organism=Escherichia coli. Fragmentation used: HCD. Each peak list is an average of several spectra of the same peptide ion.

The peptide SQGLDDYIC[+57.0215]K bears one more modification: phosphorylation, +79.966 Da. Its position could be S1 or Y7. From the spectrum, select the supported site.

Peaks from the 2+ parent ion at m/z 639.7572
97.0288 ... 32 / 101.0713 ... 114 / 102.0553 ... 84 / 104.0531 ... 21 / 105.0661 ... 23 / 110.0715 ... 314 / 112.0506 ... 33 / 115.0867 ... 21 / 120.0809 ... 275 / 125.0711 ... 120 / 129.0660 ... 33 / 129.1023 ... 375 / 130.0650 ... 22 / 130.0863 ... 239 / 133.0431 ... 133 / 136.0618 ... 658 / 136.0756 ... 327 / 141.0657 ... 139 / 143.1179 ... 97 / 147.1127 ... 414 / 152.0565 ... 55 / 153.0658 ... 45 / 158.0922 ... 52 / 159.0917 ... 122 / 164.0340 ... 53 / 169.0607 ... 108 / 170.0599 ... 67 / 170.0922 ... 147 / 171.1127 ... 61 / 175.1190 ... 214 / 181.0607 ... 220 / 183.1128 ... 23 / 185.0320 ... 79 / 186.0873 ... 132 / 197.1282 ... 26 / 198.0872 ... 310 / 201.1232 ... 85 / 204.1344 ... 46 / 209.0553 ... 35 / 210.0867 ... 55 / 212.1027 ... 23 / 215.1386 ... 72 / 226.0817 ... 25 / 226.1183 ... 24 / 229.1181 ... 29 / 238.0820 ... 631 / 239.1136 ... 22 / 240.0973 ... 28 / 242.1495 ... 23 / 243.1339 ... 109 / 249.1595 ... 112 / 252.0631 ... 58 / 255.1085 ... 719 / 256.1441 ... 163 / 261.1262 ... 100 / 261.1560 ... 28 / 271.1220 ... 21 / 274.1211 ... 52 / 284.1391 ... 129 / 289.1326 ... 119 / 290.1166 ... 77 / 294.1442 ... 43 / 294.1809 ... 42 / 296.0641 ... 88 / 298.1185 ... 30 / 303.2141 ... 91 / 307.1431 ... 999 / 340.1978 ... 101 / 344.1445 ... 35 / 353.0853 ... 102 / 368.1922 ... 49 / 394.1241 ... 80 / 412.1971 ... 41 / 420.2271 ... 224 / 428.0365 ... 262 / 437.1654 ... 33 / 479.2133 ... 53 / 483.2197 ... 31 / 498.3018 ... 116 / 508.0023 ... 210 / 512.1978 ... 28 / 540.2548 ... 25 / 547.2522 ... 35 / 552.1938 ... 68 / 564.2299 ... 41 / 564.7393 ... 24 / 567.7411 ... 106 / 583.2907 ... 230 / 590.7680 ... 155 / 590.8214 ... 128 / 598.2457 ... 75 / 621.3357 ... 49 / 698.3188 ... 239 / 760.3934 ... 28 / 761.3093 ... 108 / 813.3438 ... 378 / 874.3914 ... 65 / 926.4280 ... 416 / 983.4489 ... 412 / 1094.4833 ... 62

Ion(s) y6 at 813.3438, y7 at 926.4280 and y8 at 983.4489: match for S1, no match for Y7. The position is S1, as in S[+79.9663]QGLDDYIC[+57.0215]K.

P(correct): 0.99
Peaks accounted for: 101.0713 is immonium Q; 129.1023 is y1-H2O; 130.0863 is y1-NH3; 133.0431 is immonium C(cam); 136.0756 is immonium Y; 143.1179 is GL-CO internal; 147.1127 is y1; 158.0922 is QG-CO internal; 171.1127 is GL internal; 186.0873 is QG internal; 198.0872 is b2-H3PO4; 201.1232 is LD-CO internal; 229.1181 is LD internal; 255.1085 is b3-H3PO4; 274.1211 is IC[+57.0215] internal; 289.1326 is y2-H2O; 290.1166 is y2-NH3; 296.0641 is b2; 307.1431 is y2; 344.1445 is LDD internal; 353.0853 is b3; 368.1922 is b4-H3PO4; 394.1241 is DDY internal; 420.2271 is y3; 483.2197 is b5-H3PO4; 547.2522 is y9-H2O^2; 583.2907 is y4; 590.7680 is prec-H3PO4^2; 598.2457 is b6-H3PO4; 698.3188 is y5; 761.3093 is b7-H3PO4; 813.3438 is y6; 874.3914 is b8-H3PO4; 926.4280 is y7; 983.4489 is y8; 1094.4833 is y9-NH3